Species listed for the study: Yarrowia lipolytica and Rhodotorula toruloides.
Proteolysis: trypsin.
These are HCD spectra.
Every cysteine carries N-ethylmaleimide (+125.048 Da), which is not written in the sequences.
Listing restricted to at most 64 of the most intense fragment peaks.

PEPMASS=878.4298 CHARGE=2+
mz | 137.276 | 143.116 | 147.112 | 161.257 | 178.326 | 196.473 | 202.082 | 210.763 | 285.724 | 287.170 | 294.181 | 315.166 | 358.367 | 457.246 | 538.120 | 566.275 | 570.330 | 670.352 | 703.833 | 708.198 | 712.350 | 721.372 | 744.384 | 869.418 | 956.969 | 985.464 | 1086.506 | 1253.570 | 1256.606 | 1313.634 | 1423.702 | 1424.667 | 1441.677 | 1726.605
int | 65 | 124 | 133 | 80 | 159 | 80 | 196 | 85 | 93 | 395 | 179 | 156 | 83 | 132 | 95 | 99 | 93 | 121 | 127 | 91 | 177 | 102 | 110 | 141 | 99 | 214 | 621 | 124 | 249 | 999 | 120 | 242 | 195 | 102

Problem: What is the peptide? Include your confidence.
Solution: SGGIQGGITNGEDIYFK [confident]

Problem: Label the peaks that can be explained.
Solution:
m/z 147.112: y1 +K
m/z 294.181: y2 +F
m/z 457.246: y3 +Y
m/z 570.330: y4 +I
m/z 985.464: y8
m/z 1086.506: y9 +T
m/z 1256.606: y11 +GI
m/z 1313.634: y12 +G
m/z 1441.677: y13 +Q
m/z 202.082: b3 +SGG
m/z 315.166: b4 +I
m/z 670.352: b8
m/z 1423.702: y13-H2O
m/z 1424.667: y13-NH3
m/z 712.350: y13-H2O++
m/z 287.170: a4
m/z 869.418: precursor-H2O++

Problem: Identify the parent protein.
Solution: Chorismate synthase (Rt10032_c05g2484, A0A511KDL1, Rhodotorula toruloides), residues 294 to 310; number of other genes with the same peptide: 3.

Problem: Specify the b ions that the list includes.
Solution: b3, b4 and b8.

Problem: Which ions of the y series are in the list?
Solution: y1, y2, y3, y4, y8, y9, y11, y12 and y13.